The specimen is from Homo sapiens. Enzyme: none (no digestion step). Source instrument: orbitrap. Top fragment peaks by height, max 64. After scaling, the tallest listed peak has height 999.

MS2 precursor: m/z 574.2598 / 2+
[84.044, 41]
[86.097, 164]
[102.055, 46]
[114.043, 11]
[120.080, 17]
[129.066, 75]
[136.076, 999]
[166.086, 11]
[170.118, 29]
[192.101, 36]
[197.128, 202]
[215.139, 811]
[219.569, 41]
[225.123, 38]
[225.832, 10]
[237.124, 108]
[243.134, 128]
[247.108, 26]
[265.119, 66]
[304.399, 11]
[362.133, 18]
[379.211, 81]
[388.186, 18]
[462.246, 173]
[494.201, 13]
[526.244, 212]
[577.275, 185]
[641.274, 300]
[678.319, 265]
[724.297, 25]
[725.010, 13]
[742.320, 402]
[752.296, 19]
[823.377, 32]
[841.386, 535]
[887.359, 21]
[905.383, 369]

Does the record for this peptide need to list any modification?
Yes. Present: oxidation on M6.

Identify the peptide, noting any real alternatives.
{"EIYTDM(ox)GRF": 0.99}

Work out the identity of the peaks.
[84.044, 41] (immonium E-H2O)
[86.097, 164] (immonium L/I)
[102.055, 46] (a1)
[114.043, 11] (unknown)
[120.080, 17] (immonium F)
[129.066, 75] (unknown)
[136.076, 999] (immonium Y)
[166.086, 11] (y1)
[170.118, 29] (unknown)
[192.101, 36] (unknown)
[197.128, 202] (unknown)
[215.139, 811] (a2)
[219.569, 41] (unknown)
[225.123, 38] (b2-H2O)
[225.832, 10] (unknown)
[237.124, 108] (YT-CO internal)
[243.134, 128] (b2)
[247.108, 26] (YT-H2O internal)
[265.119, 66] (YT internal)
[304.399, 11] (unknown)
[362.133, 18] (unknown)
[379.211, 81] (y3)
[388.186, 18] (b3-H2O)
[462.246, 173] (y4-CH4SO)
[494.201, 13] (unknown)
[526.244, 212] (y4)
[577.275, 185] (y5-CH4SO)
[641.274, 300] (y5)
[678.319, 265] (y6-CH4SO)
[724.297, 25] (unknown)
[725.010, 13] (unknown)
[742.320, 402] (y6)
[752.296, 19] (unknown)
[823.377, 32] (unknown)
[841.386, 535] (y7-CH4SO)
[887.359, 21] (y7-H2O)
[905.383, 369] (y7)

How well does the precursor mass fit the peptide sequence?
The theoretical m/z is 574.2581, which gives an error of +3.0 ppm.

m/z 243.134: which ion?
m/z: 243.134 | Ion: b2 | Description: the first 2 residues (EI), charge 1+